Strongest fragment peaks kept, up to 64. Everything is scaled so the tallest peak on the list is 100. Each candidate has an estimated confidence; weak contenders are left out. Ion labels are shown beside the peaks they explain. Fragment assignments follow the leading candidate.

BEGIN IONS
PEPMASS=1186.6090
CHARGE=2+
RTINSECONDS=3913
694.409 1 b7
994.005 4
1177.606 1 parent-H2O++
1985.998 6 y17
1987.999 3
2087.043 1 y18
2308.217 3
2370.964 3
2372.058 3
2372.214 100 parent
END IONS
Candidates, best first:
* ATITPPLPEETDTM(ox)TLEQLKK [0.60]
* something unlisted [0.40]
Precursor neutral mass: 2371.203 Da

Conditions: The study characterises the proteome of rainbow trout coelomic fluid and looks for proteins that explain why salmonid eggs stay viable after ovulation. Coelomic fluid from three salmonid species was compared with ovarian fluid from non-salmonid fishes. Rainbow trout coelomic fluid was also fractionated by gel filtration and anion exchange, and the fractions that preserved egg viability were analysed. Digestion was done with trypsin. The experiment used timsTOF Pro as its mass spectrometer.